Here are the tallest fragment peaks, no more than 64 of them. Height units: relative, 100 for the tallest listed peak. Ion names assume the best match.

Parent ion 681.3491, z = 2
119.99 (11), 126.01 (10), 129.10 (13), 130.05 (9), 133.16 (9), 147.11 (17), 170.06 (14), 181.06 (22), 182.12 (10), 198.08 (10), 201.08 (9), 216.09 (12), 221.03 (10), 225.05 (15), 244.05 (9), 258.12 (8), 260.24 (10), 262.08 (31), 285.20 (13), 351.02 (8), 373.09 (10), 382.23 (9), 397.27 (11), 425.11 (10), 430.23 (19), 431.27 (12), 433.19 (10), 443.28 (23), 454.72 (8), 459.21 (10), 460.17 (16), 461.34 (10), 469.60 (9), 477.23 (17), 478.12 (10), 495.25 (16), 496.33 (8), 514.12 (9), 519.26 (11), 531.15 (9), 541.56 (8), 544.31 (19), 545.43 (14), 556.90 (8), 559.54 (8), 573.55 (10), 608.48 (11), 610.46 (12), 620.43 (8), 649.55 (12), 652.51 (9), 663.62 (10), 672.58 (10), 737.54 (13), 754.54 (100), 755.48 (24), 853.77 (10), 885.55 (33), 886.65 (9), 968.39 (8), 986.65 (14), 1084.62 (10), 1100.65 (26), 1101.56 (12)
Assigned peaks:
147.11  y1
260.24  y2
430.23  y4
544.31  y5
754.54  y7
885.55  y8
443.28  y8++
986.65  y9
1100.65  y10
262.08  b2
477.23  b4
129.10  y1-H2O
968.39  y9-H2O
244.05  b2-H2O
459.21  b4-H2O
460.17  b4-NH3
672.58  parent-H2O++
755.48  y7 isotope
886.65  y8 isotope
1101.56  y10 isotope
Putative peptide: NM(+15.99)NTMPINGLIK
Chance of being right: 0.99
Monoisotopic mass: 1360.6843 Da
Share of listed intensity explained: 47%
Bonds covered: 8 of 11
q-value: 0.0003
Protein's organism: Ruminiclostridium cellulolyticum

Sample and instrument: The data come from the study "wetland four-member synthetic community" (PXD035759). Recorded for this sample: organism: Ruminiclostridium cellulolyticum + Desulfovibrio vulgaris + Methanospirillum hungatei + Methanosaeta concilii; strain: H10 + Hildenborough + JF-1 + GP6; material: cells (quad-culture cell pellet); medium: modified VM medium with 10 g/L cellulose. Digestion was done with trypsin. Data were collected with HCD fragmentation on LTQ Orbitrap Elite. Fragments were measured at unit resolution, so match them within 0.5 m/z.